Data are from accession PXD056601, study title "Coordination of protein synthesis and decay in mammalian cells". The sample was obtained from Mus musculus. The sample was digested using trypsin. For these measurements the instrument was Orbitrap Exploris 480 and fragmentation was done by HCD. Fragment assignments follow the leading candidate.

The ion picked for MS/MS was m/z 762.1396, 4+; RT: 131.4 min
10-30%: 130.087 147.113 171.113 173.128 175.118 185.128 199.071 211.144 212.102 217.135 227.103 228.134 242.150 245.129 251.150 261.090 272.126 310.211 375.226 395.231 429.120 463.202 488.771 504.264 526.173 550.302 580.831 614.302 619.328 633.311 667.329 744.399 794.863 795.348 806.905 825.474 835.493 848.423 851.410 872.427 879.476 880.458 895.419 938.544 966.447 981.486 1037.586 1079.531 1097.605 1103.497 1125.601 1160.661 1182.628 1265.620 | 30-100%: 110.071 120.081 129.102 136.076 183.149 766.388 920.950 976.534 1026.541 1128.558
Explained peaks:
m/z 147.113: y1+
m/z 375.226: y3+
m/z 504.264: y4+
m/z 667.329: y5+
m/z 766.388: y6+
m/z 879.476: y7+
m/z 976.534: y8+
m/z 488.771: y8++
m/z 251.150: b2+
m/z 550.302: b5+
m/z 895.419: b8+
m/z 966.447: b9+
m/z 1079.531: b10+
m/z 794.863: b14++
m/z 851.410: b15++
m/z 129.102: y1-H2O+
m/z 130.087: y1-NH3+
m/z 619.328: b6-H2O+
m/z 310.211: internal-PIV
m/z 110.071: immonium H
m/z 136.076: immonium Y
Best hit: HLEGLSEEAIMELNLPTGIPIVYELDK with a sodium ion in place of a proton (+21.982 Da) (unlocalised)
Assignment confidence: 0.90
Lower-ranked matches: none found
From protein: Phosphoglycerate mutase 1 (Pgam1, Q9DBJ1) | Protein's organism: Mus musculus | Measured neutral mass: 3044.529 Da